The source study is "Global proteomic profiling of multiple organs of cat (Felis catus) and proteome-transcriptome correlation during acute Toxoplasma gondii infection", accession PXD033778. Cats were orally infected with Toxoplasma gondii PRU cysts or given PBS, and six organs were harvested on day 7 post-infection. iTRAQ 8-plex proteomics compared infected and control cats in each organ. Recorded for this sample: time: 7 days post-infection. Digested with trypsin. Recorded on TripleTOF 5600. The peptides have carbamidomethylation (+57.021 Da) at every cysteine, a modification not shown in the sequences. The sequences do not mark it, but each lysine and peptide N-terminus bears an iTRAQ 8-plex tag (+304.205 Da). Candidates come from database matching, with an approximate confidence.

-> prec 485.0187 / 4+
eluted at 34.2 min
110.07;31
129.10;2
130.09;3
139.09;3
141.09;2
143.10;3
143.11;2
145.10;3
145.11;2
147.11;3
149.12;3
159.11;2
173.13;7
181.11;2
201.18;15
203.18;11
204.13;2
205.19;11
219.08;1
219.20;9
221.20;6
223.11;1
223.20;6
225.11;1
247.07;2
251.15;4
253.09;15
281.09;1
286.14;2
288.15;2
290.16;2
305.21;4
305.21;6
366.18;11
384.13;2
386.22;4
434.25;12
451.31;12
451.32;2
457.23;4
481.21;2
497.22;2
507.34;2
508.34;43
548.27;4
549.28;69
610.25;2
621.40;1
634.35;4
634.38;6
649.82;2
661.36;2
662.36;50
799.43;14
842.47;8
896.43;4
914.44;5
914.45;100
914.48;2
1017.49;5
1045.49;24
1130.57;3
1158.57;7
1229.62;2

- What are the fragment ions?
  451.32 -> y1 +K, 508.34 -> y2 +G, 434.25 -> b1 +E, 549.28 -> b2 +D, 662.36 -> b3 +L, 799.43 -> b4 +H, 914.45 -> b5 +D, 1045.49 -> b6 +M, 1158.57 -> b7 +L, 1229.62 -> b8 +A, 896.43 -> b5-18, 649.82 -> b9-18^2+, 634.38 -> a3, 1017.49 -> a6, 1130.57 -> a7, 219.08 -> internal DM-28, 247.07 -> internal DM, 251.15 -> internal LH, 253.09 -> internal HD, 366.18 -> internal DLH, 384.13 -> internal HDM, 481.21 -> internal DLHD, 497.22 -> internal LHDM, 110.07 -> imm H, 305.21 -> intact tag

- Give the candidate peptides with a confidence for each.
  EDLHDMLASLGK (confident)

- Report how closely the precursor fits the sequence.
  Calculation gives m/z 485.0210, hence an error of -4.8 ppm.

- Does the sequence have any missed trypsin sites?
  The peptide contains none.

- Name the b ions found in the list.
  b1, b2, b3, b4, b5, b6, b7 and b8.